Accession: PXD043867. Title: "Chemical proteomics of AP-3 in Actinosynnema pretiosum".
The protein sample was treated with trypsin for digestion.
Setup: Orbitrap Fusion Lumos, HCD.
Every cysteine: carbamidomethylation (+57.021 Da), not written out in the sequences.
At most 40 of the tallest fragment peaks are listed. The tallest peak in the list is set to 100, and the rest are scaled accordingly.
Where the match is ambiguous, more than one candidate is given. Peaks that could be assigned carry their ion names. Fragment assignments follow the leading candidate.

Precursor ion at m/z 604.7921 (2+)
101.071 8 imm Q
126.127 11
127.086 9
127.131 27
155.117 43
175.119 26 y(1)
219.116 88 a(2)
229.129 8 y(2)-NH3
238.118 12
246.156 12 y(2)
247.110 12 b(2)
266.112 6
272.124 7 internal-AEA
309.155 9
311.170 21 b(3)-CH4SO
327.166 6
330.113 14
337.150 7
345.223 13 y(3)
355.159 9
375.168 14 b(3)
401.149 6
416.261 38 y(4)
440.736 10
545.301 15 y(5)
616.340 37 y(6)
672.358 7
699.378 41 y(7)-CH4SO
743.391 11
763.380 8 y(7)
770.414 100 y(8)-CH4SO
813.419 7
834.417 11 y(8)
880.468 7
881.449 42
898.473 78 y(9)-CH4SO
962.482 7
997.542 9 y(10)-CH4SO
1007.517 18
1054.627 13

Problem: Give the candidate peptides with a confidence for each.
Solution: M[+15.9949]VQAM[+15.9949]AEAVAR (confidence 0.99)

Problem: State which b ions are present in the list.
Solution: b2 and b3.

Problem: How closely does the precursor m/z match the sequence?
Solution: Against the calculated m/z of 604.7917, the error is +0.6 ppm.

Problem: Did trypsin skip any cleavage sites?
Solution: Zero missed sites.